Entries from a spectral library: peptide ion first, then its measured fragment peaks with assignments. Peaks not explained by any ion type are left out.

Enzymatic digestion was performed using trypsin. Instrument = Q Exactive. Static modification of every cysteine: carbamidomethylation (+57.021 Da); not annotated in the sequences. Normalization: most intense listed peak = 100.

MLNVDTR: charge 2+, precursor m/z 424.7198
104.053 | 29 immonium M
112.087 | 2 immonium R-NH3
175.119 | 20 y(1)
217.137 | 62 a(2)
259.140 | 3 y(2)-NH3
276.167 | 100 y(2)
391.195 | 4 y(3)
587.280 | 6 y(5)-NH3
604.308 | 40 y(5)
717.388 | 6 y(6)
Match probability: 99%

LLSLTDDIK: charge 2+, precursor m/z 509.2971
129.103 | 60 y(1)-H2O
130.087 | 27 y(1)-NH3
147.113 | 38 y(1)
199.181 | 100 a(2)
227.176 | 14 b(2)
260.198 | 31 y(2)
296.199 | 6 b(3)-H2O
302.172 | 5 int SLT
332.110 | 62 int TDD
375.226 | 6 y(3)
417.199 | 8 int SLTD
445.192 | 8 int LTDD
490.249 | 9 y(4)
591.299 | 25 y(5)
704.381 | 9 y(6)
791.417 | 61 y(7)
904.503 | 6 y(8)
Match probability: 99%

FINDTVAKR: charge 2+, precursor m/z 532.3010
120.081 | 96 immonium F
158.093 | 2 y(1)-NH3
175.120 | 27 y(1)
200.140 | 5 int AK
230.078 | 6 int ND
233.166 | 67 a(2)
261.160 | 6 b(2)
303.216 | 4 y(2)
331.126 | 2 int NDT
357.225 | 5 y(3)-NH3
374.252 | 9 y(3)
473.319 | 9 y(4)
574.369 | 40 y(5)
671.385 | 2 y(6)-H2O
672.367 | 2 y(6)-NH3
689.394 | 20 y(6)
785.429 | 3 y(7)-H2O
786.412 | 20 y(7)-NH3
803.439 | 100 y(7)
916.523 | 9 y(8)
Match probability: 99%

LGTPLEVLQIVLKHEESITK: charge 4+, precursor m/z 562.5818
101.070 | 23 immonium Q
102.056 | 13 immonium E
110.072 | 15 immonium H
129.103 | 94 y(1)-H2O
130.087 | 22 y(1)-NH3
147.113 | 30 y(1)
159.077 | 13 int GT
171.113 | 39 b(2)
183.150 | 67 int PL-CO
185.165 | 27 int VL-CO
201.123 | 12 int SI
211.145 | 41 int PL
213.160 | 15 int VL
229.118 | 14 int EV
230.150 | 13 y(2)-H2O
242.150 | 39 int LQ
242.187 | 13 int LK
243.135 | 17 int LE
248.161 | 48 y(2)
267.109 | 12 int HE
340.187 | 48 int PLE
396.154 | 13 int HEE
439.257 | 23 int PLEV
448.277 | 15 y(4)
593.333 | 30 b(6)-H2O
692.397 | 39 b(7)-H2O
706.360 | 27 y(6)
843.422 | 100 y(7)
971.519 | 39 y(8)
1084.597 | 56 y(9)
1183.667 | 62 y(10)
1296.743 | 50 y(11)
1407.786 | 47 y(12)-NH3
1424.807 | 23 y(12)
1537.889 | 18 y(13)
1766.000 | 21 y(15)
1879.085 | 13 y(16)
Match probability: 99%